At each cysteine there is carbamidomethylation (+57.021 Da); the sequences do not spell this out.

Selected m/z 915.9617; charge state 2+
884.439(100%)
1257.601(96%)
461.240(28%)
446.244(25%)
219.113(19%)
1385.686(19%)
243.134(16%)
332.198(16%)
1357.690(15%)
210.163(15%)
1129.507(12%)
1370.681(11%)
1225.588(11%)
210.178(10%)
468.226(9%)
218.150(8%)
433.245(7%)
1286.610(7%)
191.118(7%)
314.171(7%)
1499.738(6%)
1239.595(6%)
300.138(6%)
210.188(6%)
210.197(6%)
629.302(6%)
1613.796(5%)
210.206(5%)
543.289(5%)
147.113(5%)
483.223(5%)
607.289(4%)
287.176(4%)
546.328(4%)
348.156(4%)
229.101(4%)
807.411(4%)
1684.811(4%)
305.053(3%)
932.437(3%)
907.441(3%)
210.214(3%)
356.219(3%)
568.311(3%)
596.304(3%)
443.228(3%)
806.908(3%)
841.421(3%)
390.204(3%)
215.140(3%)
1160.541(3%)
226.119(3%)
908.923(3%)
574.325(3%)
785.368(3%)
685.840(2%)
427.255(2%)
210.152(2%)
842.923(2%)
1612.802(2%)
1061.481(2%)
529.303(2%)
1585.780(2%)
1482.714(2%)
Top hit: unknown

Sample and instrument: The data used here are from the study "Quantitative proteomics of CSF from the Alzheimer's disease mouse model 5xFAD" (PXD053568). Source organism: Mus musculus. Recorded for this sample: material: cerebrospinal fluid. The protease used was trypsin. MS2 spectra: HCD, acquired on Q Exactive HF.